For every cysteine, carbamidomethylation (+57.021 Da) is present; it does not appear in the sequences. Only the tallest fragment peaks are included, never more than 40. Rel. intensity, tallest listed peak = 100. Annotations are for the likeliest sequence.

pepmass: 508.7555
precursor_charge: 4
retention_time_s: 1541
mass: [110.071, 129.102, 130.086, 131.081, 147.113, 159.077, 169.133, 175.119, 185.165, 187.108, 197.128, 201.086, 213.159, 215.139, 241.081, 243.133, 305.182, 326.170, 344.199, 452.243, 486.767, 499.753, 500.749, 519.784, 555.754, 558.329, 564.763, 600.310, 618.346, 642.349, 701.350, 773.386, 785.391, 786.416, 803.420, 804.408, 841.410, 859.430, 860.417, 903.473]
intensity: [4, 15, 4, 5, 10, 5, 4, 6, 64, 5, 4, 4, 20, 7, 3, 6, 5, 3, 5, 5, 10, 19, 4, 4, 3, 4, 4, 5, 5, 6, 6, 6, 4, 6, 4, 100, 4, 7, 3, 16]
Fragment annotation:
- y1 +K, 147.113
- y3 +GT, 305.182
- y6 +SAH, 600.310
- y9 +GTT, 859.430
- b6, 642.349
- b7 +M, 773.386
- y1-H2O, 129.102
- y1-NH3, 130.086
- y9-H2O, 841.410
- y12-H2O^2, 564.763
- internal-PVE, 326.170
- immonium H, 110.071
Top candidate: TKPVESMLEGTGTTSAHGTK, 90%
Modifications: none
Calculated monoisotopic mass: 2030.9943 Da
Mass error: -0.7 ppm
Intensity explained: 18%
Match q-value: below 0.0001
Protein match: Solute carrier family 7 member 14 (Slc7a14, Q8BXR1)
Taxon: Mus musculus
Precursor neutral mass: 2030.993 Da
Order not shown by the fragments: T1-S6, L8-T11, G12-T14, S15-H17, G18-T19

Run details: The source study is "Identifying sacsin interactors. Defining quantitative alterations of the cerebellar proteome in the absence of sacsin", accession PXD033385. The study's record names Homo sapiens and Mus musculus. The sample was digested using trypsin. Precursors were fragmented using HCD.